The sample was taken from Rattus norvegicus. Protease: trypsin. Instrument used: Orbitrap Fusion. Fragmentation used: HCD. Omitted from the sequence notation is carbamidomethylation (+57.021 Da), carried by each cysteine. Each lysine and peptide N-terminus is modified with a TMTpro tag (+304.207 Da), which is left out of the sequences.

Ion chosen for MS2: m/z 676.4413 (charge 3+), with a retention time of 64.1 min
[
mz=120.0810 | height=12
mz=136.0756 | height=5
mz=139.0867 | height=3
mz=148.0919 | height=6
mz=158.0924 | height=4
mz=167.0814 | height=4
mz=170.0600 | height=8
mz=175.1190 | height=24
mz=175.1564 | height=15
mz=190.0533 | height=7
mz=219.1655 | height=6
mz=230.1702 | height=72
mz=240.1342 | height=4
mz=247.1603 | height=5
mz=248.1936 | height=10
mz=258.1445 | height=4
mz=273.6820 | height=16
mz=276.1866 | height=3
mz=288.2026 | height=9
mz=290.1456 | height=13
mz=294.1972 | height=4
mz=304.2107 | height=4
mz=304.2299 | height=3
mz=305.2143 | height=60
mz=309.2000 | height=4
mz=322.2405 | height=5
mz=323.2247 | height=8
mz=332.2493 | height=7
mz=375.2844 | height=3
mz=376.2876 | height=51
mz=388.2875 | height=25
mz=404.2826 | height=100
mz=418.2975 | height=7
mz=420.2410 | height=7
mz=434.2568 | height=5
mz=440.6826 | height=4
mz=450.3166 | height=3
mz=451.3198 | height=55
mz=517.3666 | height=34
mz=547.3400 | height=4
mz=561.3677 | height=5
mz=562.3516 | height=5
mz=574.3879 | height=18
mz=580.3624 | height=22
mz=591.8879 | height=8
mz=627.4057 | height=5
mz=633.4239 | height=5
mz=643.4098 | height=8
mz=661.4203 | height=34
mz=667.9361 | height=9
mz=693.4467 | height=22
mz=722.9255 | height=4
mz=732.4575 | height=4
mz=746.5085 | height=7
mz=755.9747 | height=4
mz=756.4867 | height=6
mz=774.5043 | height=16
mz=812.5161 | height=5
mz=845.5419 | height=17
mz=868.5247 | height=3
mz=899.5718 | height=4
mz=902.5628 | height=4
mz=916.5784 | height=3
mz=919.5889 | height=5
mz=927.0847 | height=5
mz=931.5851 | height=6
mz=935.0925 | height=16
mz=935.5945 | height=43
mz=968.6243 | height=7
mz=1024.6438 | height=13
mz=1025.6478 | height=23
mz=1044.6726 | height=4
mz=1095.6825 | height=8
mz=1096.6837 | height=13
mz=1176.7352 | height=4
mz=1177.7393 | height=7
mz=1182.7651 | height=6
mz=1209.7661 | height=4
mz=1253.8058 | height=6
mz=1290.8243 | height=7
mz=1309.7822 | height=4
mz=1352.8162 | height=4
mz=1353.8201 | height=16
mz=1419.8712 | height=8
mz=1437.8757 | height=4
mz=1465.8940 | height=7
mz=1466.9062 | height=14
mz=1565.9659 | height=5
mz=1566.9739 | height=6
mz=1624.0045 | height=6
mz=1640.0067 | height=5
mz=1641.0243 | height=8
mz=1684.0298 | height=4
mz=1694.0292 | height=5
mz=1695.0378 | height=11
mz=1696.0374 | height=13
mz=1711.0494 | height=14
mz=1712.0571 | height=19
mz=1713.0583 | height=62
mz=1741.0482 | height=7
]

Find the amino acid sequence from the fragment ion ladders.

At charge 3+, a precursor m/z of 676.4413 gives a neutral mass of 2026.302 Da.

Stepping through the y ions from the C-terminus, beginning from water plus a proton (19.018):
y1 451.3198: +432.3020 = K(+304.21)
y2 580.3624: +129.0426 = E
y3 693.4467: +113.0843 = L/I
y5 1182.7651: +489.3184 = a gap (could be G + K(+304.21), in either order)
y6 1253.8058: +71.0407 = A
Interval from the last y ion to the full peptide (MH+): 773.50 = an unread stretch

b ladder as read from the N-terminus, with a proton (1.007) as the base:
b1 404.2826: +403.2753 = V with the terminal +304.21
b2 517.3666: +113.0840 = L/I
b3 574.3879: +57.0213 = G
b4 661.4203: +87.0324 = S
b5 774.5043: +113.0840 = L/I
b6 845.5419: +71.0376 = A
b7 902.5628: +57.0209 = G

b 902.5628 plus y 693.4467 differs from the neutral mass plus two protons by 432.31 = K(+304.21)

The matching sequence is VLGSIAGKLEK, which has a calculated mass of 2026.297 Da. Telling L from I takes more than these masses.

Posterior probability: 0.99
Peak identities:
240.1342 → int. LGS-H2O
258.1445 → int. LGS
305.2143 → tag ion
376.2876 → a1+
404.2826 → b1+
451.3198 → y1+
517.3666 → b2+
561.3677 → int. AGK
562.3516 → y2-H2O+
574.3879 → b3+
580.3624 → y2+
591.8879 → y5++
627.4057 → y6++
633.4239 → a4+
643.4098 → b4-H2O+
661.4203 → b4+
667.9361 → b8++
693.4467 → y3+
732.4575 → int. GKLE
746.5085 → a5+
755.9747 → y9++
756.4867 → b5-H2O+
774.5043 → b5+
812.5161 → y10++
845.5419 → b6+
902.5628 → b7+
1182.7651 → y5+
1253.8058 → y6+